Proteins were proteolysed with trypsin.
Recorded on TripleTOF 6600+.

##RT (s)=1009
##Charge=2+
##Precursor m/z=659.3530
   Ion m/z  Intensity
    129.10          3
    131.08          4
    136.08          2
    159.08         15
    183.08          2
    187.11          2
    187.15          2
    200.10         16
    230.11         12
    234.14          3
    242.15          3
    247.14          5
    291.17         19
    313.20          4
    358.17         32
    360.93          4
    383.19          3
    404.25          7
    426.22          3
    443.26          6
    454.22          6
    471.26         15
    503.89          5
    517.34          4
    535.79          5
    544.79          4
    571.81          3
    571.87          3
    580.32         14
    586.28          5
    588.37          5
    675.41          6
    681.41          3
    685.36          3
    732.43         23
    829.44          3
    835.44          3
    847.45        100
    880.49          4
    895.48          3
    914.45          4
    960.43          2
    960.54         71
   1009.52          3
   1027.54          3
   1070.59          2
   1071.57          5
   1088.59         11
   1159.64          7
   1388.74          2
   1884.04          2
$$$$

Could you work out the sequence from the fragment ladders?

A neutral mass of 1316.691 Da follows from the precursor at m/z 659.3530 with charge 2+.

y series, reading in from the C-terminus, initial value water plus a proton (19.018):
y2 234.14: +215.12 = tentatively K + S, order unknown
y3 291.17: +57.03 = G
y4 404.25: +113.08 = L/I
y5 517.34: +113.09 = L/I
y6 588.37: +71.03 = A
y7 675.41: +87.04 = S
y8 732.43: +57.02 = G
y9 847.45: +115.02 = D
y10 960.54: +113.09 = L/I
y11 1088.59: +128.05 = Q
y12 1159.64: +71.05 = A
Spacing between the final y ion and MH+: 158.06 = tentatively A + S, or G + T, order unknown

b series from the N-terminal end, starting value H+ (1.007):
b2 159.08: +158.07 = tentatively A + S, or G + T, order unknown
b3 230.11: +71.03 = A
b4 358.17: +128.06 = Q
b5 471.26: +113.09 = L/I
b6 586.28: +115.02 = D
b? 914.45: +328.17 = a stretch that the mass alone does not identify
b? 1027.54: +113.09 = L/I
From the final b ion to the whole peptide (MH+ minus water): 272.15 = a stretch that the mass alone does not identify

These steps get as far as {158.07}AQLDGSALLG{215.12}, leaving the gaps open. Mass does not tell L from I, so L stands for either.

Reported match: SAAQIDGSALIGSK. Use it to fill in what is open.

Gap 158.07 -> SA (158.069)
Gap 215.12 -> SK (215.127)
The whole peptide comes to 1316.694 Da, against 1316.691 measured.

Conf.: 99%
Ion assignments:
y1-H2O 129.10
a2 131.08
b2 159.08
internal AQ 200.10
b3 230.11
y2 234.14
internal QI 242.15
y3 291.17
b4 358.17
y4 404.25
a5 443.26
b5-NH3 454.22
b5 471.26
y5 517.34
y11-H2O^2 535.79
y11^2 544.79
y12-NH3^2 571.81
y12^2 580.32
b6 586.28
y6 588.37
y7 675.41
y8 732.43
y9-H2O 829.44
y9 847.45
b10 914.45
y10 960.54
b11-H2O 1009.52
b11 1027.54
y11-H2O 1070.59
y11-NH3 1071.57
y11 1088.59
y12 1159.64